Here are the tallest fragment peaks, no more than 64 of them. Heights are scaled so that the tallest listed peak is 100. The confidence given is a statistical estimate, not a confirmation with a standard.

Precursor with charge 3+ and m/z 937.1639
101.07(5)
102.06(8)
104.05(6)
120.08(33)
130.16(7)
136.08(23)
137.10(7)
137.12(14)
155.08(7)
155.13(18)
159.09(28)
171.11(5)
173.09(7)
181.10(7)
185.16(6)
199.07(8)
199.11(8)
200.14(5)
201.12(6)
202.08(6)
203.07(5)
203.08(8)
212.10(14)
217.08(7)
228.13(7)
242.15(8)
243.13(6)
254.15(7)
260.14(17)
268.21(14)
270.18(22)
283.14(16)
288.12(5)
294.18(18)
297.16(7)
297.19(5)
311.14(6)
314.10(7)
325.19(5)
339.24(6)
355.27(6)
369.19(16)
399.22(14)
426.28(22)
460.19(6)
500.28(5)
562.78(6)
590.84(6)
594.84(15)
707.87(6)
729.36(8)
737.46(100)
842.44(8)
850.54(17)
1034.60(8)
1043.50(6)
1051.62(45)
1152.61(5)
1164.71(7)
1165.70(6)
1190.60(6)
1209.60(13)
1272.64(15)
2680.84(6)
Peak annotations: 737.46 = y7, 1051.62 = y10, 426.28 = y4, 270.18 = b3, 155.13 = y1, 850.54 = y8, 137.12 = y1-H2O, 268.21 = y2, 399.22 = int. GLLD, 729.36 = b7, 842.44 = b8, 102.06 = immonium E, 1034.60 = y10-NH3, 1164.71 = y11, 339.24 = y3, 1043.50 = b10, 288.12 = int. TAD
Putative IDs:
* VGLLDC(+57.02)ALNSVTADSEINSLPTISALK(+8.01) (90%)
Formula: C114[13C]6H205N29[15N]2O43S
Monoisotopic mass: 2808.4670 Da
Mass error: +1.0 ppm
Explained intensity: 43%
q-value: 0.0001
Source protein: Nucleolar protein 10 (NOL10, Q9BSC4)
Residues: 211-237
Taxon: Homo sapiens
Measured neutral mass: 2808.470 Da

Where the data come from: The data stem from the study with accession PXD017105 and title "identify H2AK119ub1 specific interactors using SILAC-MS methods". Sample source (organism): Homo sapiens. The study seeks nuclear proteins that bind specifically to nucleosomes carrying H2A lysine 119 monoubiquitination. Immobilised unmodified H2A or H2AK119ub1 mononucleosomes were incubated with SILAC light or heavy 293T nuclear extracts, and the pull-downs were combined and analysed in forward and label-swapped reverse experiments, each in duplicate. Sample details: strain: HEK293T; material: nuclear extract pull-down; extract: mononucleosome pull-down, in-gel digest; bait: H2AK119ub1 mononucleosome and unmodified H2A mononucleosome mixed. Proteins were proteolysed with trypsin. Fragment spectra were generated by HCD and measured on Q Exactive.